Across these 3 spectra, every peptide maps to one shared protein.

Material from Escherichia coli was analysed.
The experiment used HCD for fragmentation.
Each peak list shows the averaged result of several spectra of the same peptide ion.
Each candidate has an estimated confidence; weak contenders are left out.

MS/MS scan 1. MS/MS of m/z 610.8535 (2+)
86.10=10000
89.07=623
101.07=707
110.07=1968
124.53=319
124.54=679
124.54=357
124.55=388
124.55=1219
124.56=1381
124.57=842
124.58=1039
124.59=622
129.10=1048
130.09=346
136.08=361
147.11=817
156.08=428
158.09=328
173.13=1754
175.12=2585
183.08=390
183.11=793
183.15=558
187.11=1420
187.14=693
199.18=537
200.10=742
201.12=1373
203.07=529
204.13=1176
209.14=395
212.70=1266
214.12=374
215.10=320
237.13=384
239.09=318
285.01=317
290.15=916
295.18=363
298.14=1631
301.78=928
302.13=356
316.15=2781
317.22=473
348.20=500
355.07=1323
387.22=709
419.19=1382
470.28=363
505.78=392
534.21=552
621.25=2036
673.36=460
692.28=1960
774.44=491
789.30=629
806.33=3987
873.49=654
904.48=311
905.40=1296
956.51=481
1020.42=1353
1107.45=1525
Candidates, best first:
  PIHVTEQVIGK	firm
Explained peaks:
y1: 147.11
y2: 204.13
y3: 317.22
y7: 774.44
y9++: 505.78
b3: 348.20
b8: 904.48
y1-H2O: 129.10
y1-NH3: 130.09
y2-NH3: 187.11
a2: 183.15
imm(L/I): 86.10
imm(Q): 101.07
imm(H): 110.07

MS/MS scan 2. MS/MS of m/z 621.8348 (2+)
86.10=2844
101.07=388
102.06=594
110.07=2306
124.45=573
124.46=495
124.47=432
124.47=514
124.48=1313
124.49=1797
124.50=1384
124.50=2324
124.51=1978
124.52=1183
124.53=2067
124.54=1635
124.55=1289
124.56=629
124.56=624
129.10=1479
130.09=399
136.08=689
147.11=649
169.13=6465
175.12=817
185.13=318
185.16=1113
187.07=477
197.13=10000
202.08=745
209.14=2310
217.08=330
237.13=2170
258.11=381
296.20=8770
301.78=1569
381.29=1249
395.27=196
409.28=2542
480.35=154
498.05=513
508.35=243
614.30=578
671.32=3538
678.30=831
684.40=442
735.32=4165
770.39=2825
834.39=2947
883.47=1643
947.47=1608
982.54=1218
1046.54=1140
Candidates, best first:
  PVVIVGGGGQM[Oxidation]GR	firm
Explained peaks:
y1: 175.12
y7: 678.30
y8: 735.32
y9: 834.39
y10: 947.47
y11: 1046.54
b2: 197.13
b3: 296.20
b4: 409.28
b5: 508.35
y7-CH4SO: 614.30
y8-CH4SO: 671.32
y9-CH4SO: 770.39
y10-CH4SO: 883.47
y11-CH4SO: 982.54
a2: 169.13
a4: 381.29
a5: 480.35
imm(L/I): 86.10
imm(Q): 101.07

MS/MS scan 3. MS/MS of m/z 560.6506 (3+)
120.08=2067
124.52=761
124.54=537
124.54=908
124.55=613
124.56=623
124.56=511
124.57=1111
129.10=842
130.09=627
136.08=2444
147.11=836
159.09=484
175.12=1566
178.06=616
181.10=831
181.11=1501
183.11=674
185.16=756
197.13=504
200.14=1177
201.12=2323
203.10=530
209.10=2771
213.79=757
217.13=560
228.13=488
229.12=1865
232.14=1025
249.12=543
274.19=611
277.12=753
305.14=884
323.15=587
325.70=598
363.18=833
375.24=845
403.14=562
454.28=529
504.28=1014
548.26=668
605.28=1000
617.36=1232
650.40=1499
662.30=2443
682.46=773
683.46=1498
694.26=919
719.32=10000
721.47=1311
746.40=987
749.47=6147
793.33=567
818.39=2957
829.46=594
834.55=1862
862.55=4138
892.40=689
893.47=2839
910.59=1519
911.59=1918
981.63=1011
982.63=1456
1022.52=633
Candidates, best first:
  PSLRPVVIVGGGGQMGR	firm
Explained peaks:
y1: 175.12
y2: 232.14
y3: 363.18
y5: 548.26
y6: 605.28
y7: 662.30
y8: 719.32
y9: 818.39
b4: 454.28
b6: 650.40
b6++: 325.70
b7: 749.47
b7++: 375.24
b8: 862.55
y7-NH3++: 323.15
a7: 721.47
a8: 834.55
internal-SL-H2O: 183.11
internal-PV: 197.13
internal-SL: 201.12

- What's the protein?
  T-protein (tyrA, P07023).

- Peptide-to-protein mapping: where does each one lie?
  PSLRPVVIVGGGGQMGR (96-112), PVVIVGGGGQMGR (100-112), PIHVTEQVIGK (151-161).

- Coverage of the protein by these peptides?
  Residue count: 28 covered of 373 total (8%).